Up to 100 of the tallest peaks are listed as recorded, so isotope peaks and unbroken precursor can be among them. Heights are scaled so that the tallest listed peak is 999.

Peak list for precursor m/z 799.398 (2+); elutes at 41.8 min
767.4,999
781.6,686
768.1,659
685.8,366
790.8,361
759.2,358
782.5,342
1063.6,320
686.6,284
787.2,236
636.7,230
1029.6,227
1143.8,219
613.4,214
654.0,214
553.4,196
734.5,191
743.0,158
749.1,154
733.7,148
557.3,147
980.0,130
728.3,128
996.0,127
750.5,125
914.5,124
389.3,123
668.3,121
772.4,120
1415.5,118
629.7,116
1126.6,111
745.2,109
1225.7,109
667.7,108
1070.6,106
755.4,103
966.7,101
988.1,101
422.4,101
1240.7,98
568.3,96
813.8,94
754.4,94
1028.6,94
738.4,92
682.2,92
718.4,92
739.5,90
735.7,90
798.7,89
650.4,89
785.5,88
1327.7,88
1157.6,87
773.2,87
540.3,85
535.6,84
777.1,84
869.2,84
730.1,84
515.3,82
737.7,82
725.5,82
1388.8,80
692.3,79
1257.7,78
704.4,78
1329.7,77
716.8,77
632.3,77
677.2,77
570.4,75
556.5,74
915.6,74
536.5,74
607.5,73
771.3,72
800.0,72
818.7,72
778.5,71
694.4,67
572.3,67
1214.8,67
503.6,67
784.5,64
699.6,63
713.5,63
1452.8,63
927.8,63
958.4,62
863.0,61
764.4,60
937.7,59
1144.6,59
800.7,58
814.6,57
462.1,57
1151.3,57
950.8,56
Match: LNLNDNTYDIM(+15.99)KK (99%)
PTMs: oxidation on M11 | Intensity explained: 25% | Bonds covered: 10 of 12 | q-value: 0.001 | From protein: Alkaline phosphatase-like protein (NCTC13307_01596, A0A381I7U9) | Residues: 240-252 | Taxon: Clostridioides difficile | Neutral mass: 1596.781 Da | Order taken from the database: M11-K13
Fragment matches: 422.4 [y3] | 535.6 [y4] | 650.4 [y5] | 914.5 [y7] | 1028.6 [y8] | 572.3 [y9++] | 1257.7 [y10] | 685.8 [y11++] | 743.0 [y12++] | 570.4 [b5] | 785.5 [b7] | 1063.6 [b9] | 632.3 [y5-H2O] | 553.4 [b5-NH3] | 767.4 [b7-H2O] | 790.8 [p-H2O++] | 915.6 [y7 iso1]

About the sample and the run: Sample organism: Clostridioides difficile 050-P50-2011. Conditions of this sample: material: cells (cytoplasmic proteome); genotype: wild type; treatment: high iron; dose: 15 µM iron; time: exponential growth phase; medium: Clostridium difficile minimal medium (CDMM). Proteolytic enzyme: trypsin. Which instrument and fragmentation? LTQ Orbitrap Elite and CID. Expect fragment mass errors of up to 0.5 m/z.